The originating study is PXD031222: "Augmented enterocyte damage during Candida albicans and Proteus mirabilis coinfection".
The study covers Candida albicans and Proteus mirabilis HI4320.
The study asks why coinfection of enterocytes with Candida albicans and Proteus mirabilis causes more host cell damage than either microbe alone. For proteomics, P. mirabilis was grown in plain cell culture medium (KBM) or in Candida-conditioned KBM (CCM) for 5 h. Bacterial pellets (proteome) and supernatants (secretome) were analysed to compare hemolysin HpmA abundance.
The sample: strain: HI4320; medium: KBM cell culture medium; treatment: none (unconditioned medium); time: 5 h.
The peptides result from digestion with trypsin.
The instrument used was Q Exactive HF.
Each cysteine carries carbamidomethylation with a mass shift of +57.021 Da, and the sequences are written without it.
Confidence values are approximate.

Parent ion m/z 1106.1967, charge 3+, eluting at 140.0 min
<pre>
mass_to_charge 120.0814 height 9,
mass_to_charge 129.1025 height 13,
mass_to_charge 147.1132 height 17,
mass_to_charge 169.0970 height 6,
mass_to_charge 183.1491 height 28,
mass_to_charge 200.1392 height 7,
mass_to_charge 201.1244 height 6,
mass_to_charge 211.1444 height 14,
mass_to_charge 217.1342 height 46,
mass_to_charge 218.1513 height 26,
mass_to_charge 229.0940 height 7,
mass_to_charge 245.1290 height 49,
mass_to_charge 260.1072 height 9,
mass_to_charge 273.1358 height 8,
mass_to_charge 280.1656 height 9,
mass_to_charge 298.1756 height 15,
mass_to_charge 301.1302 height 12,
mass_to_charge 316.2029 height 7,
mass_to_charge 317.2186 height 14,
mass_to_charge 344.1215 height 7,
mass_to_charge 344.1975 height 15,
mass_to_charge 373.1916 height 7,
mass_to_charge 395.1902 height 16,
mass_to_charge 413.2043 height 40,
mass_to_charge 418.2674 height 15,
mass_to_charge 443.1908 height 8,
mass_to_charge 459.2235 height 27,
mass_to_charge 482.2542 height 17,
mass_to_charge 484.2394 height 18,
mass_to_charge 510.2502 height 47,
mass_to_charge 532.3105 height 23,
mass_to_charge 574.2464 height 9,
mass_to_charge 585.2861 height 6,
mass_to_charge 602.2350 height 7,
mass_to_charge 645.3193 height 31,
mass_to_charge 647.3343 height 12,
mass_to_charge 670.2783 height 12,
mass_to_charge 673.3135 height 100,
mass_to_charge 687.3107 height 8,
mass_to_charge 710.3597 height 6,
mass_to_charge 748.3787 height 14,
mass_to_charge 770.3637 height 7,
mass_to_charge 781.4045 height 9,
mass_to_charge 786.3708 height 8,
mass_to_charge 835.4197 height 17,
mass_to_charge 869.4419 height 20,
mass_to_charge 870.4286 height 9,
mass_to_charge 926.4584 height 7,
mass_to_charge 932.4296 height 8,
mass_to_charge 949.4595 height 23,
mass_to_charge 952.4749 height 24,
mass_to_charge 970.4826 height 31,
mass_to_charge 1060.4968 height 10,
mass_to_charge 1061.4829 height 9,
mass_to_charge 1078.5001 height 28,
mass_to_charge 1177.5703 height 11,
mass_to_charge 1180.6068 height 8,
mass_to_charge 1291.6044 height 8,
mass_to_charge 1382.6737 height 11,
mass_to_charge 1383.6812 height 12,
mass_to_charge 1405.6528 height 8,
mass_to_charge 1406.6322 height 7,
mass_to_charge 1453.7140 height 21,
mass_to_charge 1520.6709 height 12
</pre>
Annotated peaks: 673.3135 b(5), 245.1290 internal-PF, 510.2502 b(4), 217.1342 internal-PF-CO, 413.2043 internal-PISD, 970.4826 b(8), 645.3193 a(5), 1078.5001 y(10), 183.1491 internal-PI-CO, 459.2235 internal-PFVD, 218.1513 y(2), 952.4749 b(8)-H2O, 949.4595 y(9), 532.3105 y(5), 1453.7140 b(13), 869.4419 b(7), 484.2394 internal-PISDA, 835.4197 y(8), 482.2542 a(4), 147.1132 y(1), 298.1756 internal-PVT, 418.2674 y(4), 344.1975 internal-PFV, 748.3787 y(7), 211.1444 internal-PI, 317.2186 y(3), 129.1025 y(1)-H2O, 1383.6812 b(12) isotope, 301.1302 internal-HY, 647.3343 y(6), 1520.6709 y(14), 1177.5703 y(11), 1382.6737 b(12), 1060.4968 y(10)-H2O, 574.2464 internal-CIHY, 1061.4829 y(10)-NH3, 280.1656 internal-PVT-H2O, 260.1072 b(2), 120.0814 immonium F, 687.3107 internal-PFVDNN, 932.4296 y(17)++, 273.1358 internal-HY-CO, 443.1908 internal-VDNN, 1405.6528 y(13), 1180.6068 b(10), 1291.6044 y(12), 770.3637 b(6), 229.0940 internal-NN, 344.1215 internal-DNN, 200.1392 y(2)-H2O, 373.1916 b(3), 201.1244 y(2)-NH3, 169.0970 internal-AP
Sequence: VCIHYPVTPISDAPFVDNNVENSTDNTVAK
Confidence: near certain, 99%
Share of listed intensity explained: 91%; Backbone bonds with an ion: 24 of 29; Protein: Ribonuclease E (rne, B4ETC0); Location: 858-887; Species: Proteus mirabilis